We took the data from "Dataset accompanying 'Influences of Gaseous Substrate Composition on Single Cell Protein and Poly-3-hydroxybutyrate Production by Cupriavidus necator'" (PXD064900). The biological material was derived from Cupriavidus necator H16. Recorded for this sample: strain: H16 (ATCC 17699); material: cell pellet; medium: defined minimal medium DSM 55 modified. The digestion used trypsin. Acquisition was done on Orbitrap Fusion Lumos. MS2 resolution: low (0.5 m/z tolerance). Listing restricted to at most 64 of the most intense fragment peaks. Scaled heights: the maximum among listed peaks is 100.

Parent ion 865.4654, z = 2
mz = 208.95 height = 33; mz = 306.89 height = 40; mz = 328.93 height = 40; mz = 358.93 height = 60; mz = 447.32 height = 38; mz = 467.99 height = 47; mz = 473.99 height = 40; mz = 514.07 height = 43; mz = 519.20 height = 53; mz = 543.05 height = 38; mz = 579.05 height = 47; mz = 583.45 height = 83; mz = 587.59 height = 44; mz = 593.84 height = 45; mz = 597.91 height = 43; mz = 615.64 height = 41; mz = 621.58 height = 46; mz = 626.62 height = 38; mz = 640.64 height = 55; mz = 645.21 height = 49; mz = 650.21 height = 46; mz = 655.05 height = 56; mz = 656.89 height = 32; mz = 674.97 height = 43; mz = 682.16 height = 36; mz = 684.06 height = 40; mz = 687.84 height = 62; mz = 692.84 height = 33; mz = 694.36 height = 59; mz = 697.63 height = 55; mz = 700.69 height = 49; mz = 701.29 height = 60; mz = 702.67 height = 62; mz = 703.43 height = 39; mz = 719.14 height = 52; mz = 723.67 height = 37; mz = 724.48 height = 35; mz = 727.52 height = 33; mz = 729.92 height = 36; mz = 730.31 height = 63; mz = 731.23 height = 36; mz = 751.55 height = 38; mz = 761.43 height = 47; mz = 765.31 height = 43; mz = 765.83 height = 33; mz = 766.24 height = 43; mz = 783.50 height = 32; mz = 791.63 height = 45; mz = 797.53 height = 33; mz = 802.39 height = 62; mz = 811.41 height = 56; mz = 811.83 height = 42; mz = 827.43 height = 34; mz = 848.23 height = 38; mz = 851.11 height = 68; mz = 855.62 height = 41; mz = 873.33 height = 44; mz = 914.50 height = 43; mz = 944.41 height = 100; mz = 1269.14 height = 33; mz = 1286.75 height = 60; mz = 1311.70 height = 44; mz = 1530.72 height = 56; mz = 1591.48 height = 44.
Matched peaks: 701.29: y6; 765.83: y14^2; 802.39: y7; 873.33: y8; 944.41: y9; 1286.75: y12; 1530.72: y14
Best candidate: AQPFNDIAATVVNTLR (0.90)
Modified residues: none
Chemical formula: C76H124N22O24
Precursor error: +0.2 ppm
Bonds covered: 6 of 15
Protein's organism: Cupriavidus necator
Order not fixed by the main ion series: A1-Q2, P3-F4, N5-I7, V11-R16